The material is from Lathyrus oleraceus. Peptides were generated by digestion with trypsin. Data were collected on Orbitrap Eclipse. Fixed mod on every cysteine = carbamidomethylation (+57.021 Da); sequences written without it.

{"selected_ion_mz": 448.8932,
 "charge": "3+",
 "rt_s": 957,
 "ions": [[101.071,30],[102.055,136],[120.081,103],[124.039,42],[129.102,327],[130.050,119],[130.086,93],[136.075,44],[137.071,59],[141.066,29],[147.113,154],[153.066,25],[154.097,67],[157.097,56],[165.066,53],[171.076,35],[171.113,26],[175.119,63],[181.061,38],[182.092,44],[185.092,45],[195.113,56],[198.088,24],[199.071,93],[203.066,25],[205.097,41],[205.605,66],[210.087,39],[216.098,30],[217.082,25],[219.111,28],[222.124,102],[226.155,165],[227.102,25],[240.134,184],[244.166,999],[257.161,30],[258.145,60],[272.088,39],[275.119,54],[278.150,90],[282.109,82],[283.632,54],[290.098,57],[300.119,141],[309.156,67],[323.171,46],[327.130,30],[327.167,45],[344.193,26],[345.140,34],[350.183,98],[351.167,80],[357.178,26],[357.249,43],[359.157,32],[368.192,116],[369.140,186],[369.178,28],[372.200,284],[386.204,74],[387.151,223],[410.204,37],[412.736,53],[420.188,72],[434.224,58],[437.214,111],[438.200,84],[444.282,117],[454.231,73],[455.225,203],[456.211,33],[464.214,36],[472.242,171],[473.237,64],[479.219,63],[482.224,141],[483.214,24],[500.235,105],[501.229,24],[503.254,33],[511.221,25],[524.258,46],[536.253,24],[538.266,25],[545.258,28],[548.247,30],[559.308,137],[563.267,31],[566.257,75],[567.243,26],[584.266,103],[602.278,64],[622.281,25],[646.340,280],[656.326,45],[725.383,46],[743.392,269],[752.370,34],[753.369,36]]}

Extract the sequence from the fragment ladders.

The precursor m/z of 448.8932 at charge 3+ translates to a neutral mass of 1343.658 Da.

y series read C-terminus first; origin at water plus a proton (19.018):
y1 147.113: +128.095 = K
y2 244.166: +97.053 = P
y3 357.249: +113.083 = L/I
y4 444.282: +87.033 = S
y5 559.308: +115.026 = D
y6 646.340: +87.032 = S
y7 743.392: +97.052 = P
Gap between the last y ion and the whole peptide (MH+): 601.27 = a gap, not read here

b series (read from the N-terminus; start 1.007, a proton):
b2 258.145: +257.138 = possibly E + K, or R + T
b3 386.204: +128.059 = Q
b4 473.237: +87.033 = S
b5 602.278: +129.041 = E

From these steps alone: [gap 257.138]QSEPSDSLPK. Leu and Ile weigh the same, so both are written L.

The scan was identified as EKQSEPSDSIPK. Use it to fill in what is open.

EK accounts for the 257.138 gap (calc. 257.138).
Total: 1343.657 Da calculated, 1343.658 Da from the precursor.

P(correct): 99%
Assignments:
  244.166 y(2)
  129.102 y(1)-H2O
  372.200 y(7)++
  646.340 y(6)
  743.392 y(7)
  387.151 internal PSDS
  455.225 b(4)-H2O
  240.134 b(2)-H2O
  226.155 y(2)-H2O
  147.113 y(1)
  300.119 internal PSD
  559.308 y(5)
  102.055 a(1)
  444.282 y(4)
  368.192 b(3)-H2O
  500.235 internal PSDSI
  584.266 b(5)-H2O
  199.071 internal SE-H2O
  130.086 y(1)-NH3
  282.109 internal PSD-H2O
  386.204 b(3)
  602.278 b(5)
  473.237 b(4)
  258.145 b(2)
  290.098 internal SDS
  725.383 y(7)-H2O
  185.092 b(3)-NH3++
  357.249 y(3)
  272.088 internal SDS-H2O
  345.140 internal QSE
  456.211 b(4)-NH3
  327.130 internal QSE-H2O
  101.071 imm(Q)
  216.098 internal QS
  257.161 internal KQ
  369.178 b(3)-NH3
  344.193 internal KQS
  217.082 internal SE
  203.066 internal SD
  227.102 internal EP
  198.088 internal QS-H2O